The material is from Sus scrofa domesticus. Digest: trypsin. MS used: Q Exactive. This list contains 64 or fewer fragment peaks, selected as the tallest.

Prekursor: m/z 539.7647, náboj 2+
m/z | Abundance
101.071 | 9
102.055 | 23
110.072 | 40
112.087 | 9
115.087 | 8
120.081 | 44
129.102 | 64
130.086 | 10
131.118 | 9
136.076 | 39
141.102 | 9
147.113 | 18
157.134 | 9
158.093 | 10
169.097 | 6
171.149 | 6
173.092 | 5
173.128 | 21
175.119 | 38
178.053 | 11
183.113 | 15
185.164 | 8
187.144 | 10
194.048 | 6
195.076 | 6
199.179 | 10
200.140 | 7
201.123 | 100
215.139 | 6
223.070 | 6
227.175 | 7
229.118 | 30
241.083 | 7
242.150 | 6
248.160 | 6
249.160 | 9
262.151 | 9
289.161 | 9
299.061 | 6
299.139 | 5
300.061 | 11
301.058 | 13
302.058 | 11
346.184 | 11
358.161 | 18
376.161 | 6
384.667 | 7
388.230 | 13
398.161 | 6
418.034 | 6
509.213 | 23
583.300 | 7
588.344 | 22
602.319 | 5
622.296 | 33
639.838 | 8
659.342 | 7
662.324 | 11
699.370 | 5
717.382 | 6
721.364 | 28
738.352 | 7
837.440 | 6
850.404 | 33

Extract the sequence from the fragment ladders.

The precursor ion (m/z 539.7647, charge 2+) has a neutral mass of 1077.515 Da.

Stepping through the y ions from the C-terminus, beginning from water plus a proton (19.018):
y1 175.119: +156.101 = R
y? 289.161: +114.042 = a gap consistent with N, or G + G
y? 346.184: +57.023 = G
y? 509.213: +163.029 = M(+31.99)
y? 622.296: +113.083 = L/I
y? 721.364: +99.068 = V
y? 850.404: +129.040 = E
The whole peptide (MH+) lies 228.12 above the last y ion, matching a gap that fits D + L/I, or E + V (order open)

From the N-terminus, the b series, with one proton (1.007) as its origin:
b2 229.118: +228.111 = a gap that fits D + L/I, or E + V, or M + P (order open)
b3 358.161: +129.043 = E

So far the sequence reads [gap 228.111]EVLM[+31.9898]G[gap 114.042]R, with masses in place of the unread parts. Any L could be I.

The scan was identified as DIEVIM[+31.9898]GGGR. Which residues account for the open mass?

228.111 = DI (calculated 228.111)
114.042 = GG (calculated 114.043)
Calculated mass 1077.512 Da; observed 1077.515 Da.

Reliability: probable
Peaks accounted for: 102.055 is imm(E), 112.087 is imm(R-NH3), 158.093 is y1-NH3, 175.119 is y1, 201.123 is a2, 229.118 is b2, 289.161 is y3, 346.184 is y4, 358.161 is b3, 509.213 is y5, 622.296 is y6, 721.364 is y7, 850.404 is y8